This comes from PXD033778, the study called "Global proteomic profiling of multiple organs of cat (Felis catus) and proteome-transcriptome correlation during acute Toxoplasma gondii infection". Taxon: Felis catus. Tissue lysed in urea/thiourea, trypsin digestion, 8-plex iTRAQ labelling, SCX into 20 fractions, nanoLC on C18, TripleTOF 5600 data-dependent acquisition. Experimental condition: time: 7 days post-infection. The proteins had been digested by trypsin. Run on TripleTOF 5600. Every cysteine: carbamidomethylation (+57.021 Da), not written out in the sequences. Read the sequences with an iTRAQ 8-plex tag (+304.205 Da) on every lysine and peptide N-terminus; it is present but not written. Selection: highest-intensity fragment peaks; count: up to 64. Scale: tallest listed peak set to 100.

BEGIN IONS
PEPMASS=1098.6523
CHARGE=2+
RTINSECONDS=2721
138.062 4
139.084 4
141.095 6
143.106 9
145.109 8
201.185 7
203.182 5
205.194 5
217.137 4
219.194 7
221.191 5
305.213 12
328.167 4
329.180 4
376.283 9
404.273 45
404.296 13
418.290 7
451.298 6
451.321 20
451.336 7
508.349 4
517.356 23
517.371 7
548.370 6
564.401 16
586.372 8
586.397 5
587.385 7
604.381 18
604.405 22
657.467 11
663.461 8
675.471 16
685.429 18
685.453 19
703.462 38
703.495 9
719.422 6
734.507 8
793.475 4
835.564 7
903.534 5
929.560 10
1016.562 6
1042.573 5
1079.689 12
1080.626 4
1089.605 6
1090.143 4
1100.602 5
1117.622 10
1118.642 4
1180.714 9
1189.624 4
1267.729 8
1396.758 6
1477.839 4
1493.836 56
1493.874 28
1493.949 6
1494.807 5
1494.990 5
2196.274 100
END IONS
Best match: VLSVPESTPFTAVLK [very high, 99%]
Molecular formula: C88[13C]14H170N22[15N]2O28
Precursor mass error: -5.7 ppm
Intensity explained: 38%
Cleavages seen: 11 of 14
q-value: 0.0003
Protein match: Ubiquitin-fold modifier 1 (RAB31, A0ABI7ZQ74)
Protein positions: 110-124
Marked peaks: {"1493.84": "y11", "703.46": "b4", "604.41": "b3", "451.32": "y1", "685.45": "b4-H2O", "675.47": "a4", "564.40": "y2", "305.21": "cleaved tag", "1079.69": "y7", "929.56": "b6", "1117.62": "b8", "376.28": "a1", "1180.71": "y8", "663.46": "y3", "734.51": "y4", "517.37": "b2", "835.56": "y5", "586.40": "b3-H2O", "1090.14": "precursor-NH3++"}